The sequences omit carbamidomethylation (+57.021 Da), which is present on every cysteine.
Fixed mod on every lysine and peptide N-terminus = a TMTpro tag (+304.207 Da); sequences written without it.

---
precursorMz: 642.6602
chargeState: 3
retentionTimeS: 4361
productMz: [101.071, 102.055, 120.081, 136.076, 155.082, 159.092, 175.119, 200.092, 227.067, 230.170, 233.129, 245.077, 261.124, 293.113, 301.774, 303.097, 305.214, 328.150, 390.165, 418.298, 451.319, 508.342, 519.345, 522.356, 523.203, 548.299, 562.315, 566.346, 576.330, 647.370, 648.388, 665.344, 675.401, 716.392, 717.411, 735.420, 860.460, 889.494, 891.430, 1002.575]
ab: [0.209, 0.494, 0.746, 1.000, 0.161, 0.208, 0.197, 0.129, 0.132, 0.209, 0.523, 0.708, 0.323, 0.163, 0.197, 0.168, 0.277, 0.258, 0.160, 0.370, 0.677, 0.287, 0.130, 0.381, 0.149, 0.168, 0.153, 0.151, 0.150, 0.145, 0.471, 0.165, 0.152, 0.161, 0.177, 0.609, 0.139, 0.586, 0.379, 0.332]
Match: LTESPGLINSSPYED
Certainty: 0.99
Other contenders: none
Chemical formula: C78[13C]7H133N17[15N]2O31; Calculated monoisotopic mass: 1924.9590 Da; Precursor mass error: -0.1 ppm; Backbone bonds with an ion: 7 of 14; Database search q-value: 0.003; Measured neutral mass: 1924.959 Da; Cleavage: one end was not made by the enzyme; Residues whose order the peaks leave open: P5-G6, I8-S11, P12-D15
Annotated peaks:
523.20,y4
418.30,b1
519.35,b2
648.39,b3
735.42,b4
889.49,b6
1002.58,b7
245.08,y2-H2O
717.41,b4-H2O
390.17,internal-PYE
102.06,Imm-E
136.08,Imm-Y
305.21,cleaved tag

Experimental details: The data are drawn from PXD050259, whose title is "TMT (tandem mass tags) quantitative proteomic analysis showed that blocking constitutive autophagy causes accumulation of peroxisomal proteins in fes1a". organism=Arabidopsis thaliana. Recorded for this sample: material: seedlings; medium: MS solid medium. Digestion protease: trypsin. The peptide ions were fragmented by HCD; the mass spectrometer was Q Exactive HF.